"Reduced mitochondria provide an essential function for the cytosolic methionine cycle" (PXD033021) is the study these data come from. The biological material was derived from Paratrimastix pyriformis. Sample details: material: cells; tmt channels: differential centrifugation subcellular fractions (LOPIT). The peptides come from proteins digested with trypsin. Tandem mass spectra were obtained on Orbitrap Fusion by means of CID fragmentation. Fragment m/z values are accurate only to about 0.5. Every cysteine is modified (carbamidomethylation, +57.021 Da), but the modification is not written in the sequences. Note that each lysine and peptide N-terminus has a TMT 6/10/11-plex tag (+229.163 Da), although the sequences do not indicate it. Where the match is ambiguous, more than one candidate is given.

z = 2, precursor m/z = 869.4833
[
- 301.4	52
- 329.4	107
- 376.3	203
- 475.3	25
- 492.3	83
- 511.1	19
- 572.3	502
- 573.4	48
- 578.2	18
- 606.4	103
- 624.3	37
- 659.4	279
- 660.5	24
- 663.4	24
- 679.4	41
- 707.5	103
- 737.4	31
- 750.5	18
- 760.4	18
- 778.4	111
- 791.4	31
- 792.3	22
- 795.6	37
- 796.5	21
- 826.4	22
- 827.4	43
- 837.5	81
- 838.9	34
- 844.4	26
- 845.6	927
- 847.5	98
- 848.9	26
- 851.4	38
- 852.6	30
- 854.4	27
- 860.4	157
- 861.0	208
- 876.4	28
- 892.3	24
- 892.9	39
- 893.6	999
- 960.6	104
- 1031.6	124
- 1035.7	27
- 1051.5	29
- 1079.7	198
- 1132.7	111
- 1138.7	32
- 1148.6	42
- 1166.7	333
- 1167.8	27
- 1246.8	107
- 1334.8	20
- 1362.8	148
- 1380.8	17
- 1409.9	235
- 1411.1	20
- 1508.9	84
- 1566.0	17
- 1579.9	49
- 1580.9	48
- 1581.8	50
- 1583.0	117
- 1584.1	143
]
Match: VYNTADWSPVK
P(correct): 0.99
PTMs: only the fixed ones
Chemical formula: C75[13C]8H126N16[15N]2O22
Explained intensity: 77%
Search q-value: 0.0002
From protein: Periodic tryptophan protein 1 (PAPYR_5150, A0ABQ8UIM8)
Protein positions: 459-469
Taxon: Paratrimastix pyriformis
Precursor neutral mass: 1736.952 Da
Ion assignments: 301.4 is a1+, 329.4 is b1+, 376.3 is y1+, 492.3 is b2+, 572.3 is y3+, 573.4 is y3+ iso1, 606.4 is b3+, 659.4 is y4+, 660.5 is y4+ iso1, 679.4 is a4+, 707.5 is b4+, 750.5 is a5+, 778.4 is b5+, 845.6 is y5+, 860.4 is precursor-H2O++, 893.6 is b6+, 960.6 is y6+, 1031.6 is y7+, 1079.7 is b7+, 1132.7 is y8+, 1138.7 is a8+, 1148.6 is b8-H2O+, 1166.7 is b8+, 1167.8 is b8+ iso1, 1246.8 is y9+, 1334.8 is a10+, 1362.8 is b10+, 1409.9 is y10+, 1411.1 is y10+ iso1